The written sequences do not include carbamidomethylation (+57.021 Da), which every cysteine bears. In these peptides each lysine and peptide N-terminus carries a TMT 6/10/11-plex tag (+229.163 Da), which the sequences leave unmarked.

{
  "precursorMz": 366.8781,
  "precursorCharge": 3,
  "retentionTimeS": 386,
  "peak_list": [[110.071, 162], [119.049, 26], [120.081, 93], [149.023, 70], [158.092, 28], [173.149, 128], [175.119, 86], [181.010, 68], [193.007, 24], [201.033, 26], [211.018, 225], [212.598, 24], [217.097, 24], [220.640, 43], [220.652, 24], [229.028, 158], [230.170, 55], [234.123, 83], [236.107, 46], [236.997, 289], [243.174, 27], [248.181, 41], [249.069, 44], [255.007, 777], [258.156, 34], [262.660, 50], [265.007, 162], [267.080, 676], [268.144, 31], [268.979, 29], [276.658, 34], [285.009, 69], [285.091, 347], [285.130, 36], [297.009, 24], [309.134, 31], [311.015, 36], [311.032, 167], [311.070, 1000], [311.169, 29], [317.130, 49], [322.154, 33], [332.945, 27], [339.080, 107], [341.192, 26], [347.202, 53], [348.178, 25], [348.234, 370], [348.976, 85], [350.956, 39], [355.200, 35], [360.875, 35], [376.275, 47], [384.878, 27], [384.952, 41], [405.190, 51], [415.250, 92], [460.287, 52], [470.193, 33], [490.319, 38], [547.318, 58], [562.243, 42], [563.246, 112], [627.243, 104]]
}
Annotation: 175.119 y1 | 347.202 y3 | 460.287 y4 | 547.318 y5 | 415.250 b2 | 276.658 b3++ | 158.092 y1-NH3 | 258.156 y2-H2O | 268.144 b3-NH3++ | 311.169 b4-H2O++ | 360.875 precursor-H2O+++ | 110.071 imm H | 230.170 cleaved tag
Putative peptide: ANHSLATR
Assignment confidence: 0.90
Molecular formula: C43[13C]4H80N15[15N]O14 | Monoisotopic mass: 1097.6144 Da | Bond coverage: 5 of 7 | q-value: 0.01 | Measured neutral mass: 1097.612 Da

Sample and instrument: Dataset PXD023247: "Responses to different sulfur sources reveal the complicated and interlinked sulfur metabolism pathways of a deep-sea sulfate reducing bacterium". The sample material stems from Oceanidesulfovibrio marinus. Experimental condition: run type: fraction series; strain: CS1; material: cells. The digestion used trypsin. Run on Q Exactive Plus, fragmented with HCD.